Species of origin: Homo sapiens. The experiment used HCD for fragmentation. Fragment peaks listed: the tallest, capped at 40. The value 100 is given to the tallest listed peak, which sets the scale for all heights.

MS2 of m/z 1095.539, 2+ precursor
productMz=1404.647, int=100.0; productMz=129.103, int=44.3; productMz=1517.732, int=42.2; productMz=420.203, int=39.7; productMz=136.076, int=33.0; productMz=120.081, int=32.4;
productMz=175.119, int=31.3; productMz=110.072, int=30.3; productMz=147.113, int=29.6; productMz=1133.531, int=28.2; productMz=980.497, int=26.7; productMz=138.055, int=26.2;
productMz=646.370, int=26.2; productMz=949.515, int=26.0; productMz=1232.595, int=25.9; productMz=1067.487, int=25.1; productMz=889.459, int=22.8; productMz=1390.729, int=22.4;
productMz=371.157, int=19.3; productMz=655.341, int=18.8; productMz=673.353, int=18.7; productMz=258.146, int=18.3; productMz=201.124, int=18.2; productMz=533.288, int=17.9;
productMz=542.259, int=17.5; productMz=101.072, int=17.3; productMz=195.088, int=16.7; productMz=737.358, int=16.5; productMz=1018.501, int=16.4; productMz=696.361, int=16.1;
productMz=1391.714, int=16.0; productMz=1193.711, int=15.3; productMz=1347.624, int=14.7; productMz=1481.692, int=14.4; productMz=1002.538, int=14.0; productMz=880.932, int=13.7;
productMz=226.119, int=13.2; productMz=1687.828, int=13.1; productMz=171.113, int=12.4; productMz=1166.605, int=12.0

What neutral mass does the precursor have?
2189.063 Da, obtained as 2 × (m/z − 1.00728).

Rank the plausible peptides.
LSSAGSGLIGDVDEGADLLGMGR [firm, 99%]

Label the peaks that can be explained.
171.11  int GL
175.12  y1
201.12  b2
258.15  int SGL
420.20  y4
533.29  y5
542.26  b7-H2O
646.37  y6
655.34  b8-H2O
673.35  b8
889.46  y9
1018.50  y10
1133.53  y11
1232.60  y12
1347.62  y13
1404.65  y14
1517.73  y15
1687.83  y17